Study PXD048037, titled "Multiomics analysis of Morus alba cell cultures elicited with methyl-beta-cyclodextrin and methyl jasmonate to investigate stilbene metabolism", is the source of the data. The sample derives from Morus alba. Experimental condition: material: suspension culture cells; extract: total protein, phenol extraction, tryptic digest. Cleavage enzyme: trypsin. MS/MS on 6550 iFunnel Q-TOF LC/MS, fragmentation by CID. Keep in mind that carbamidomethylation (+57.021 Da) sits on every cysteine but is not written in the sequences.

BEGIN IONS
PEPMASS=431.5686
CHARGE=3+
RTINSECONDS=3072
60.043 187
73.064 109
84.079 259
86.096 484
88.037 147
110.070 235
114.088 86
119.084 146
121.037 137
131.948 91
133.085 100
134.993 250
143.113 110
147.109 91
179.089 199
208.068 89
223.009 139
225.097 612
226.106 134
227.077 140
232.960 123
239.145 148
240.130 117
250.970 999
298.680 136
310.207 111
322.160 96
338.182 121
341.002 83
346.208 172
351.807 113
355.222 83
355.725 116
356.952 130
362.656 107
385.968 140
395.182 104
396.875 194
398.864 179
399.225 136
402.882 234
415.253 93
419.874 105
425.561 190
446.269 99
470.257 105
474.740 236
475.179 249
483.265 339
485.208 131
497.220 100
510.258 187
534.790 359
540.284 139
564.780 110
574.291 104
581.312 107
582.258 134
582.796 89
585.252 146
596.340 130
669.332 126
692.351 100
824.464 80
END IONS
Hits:
1. SHLMDLLHAQK (prob. 0.90)
Calculated mass: 1291.6707 Da
Error: +10.3 ppm
Bond coverage: 7 of 10
Protein match: RNA helicase (L484_007324, W9REH8)
Neutral mass: 1291.684 Da
Identified fragments: 346.208 is y3+; 483.265 is y4+; 596.340 is y5+; 298.680 is y5++; 355.222 is y6++; 824.464 is y7+; 534.790 is y9++; 225.097 is b2+; 338.182 is b3+; 226.106 is b4-H2O++; 564.780 is b10-H2O++; 425.561 is prec-H2O+++; 497.220 is int(HLMD); 60.043 is Imm-S; 84.079 is Imm-K-NH3; 86.096 is Imm-L/I; 110.070 is Imm-H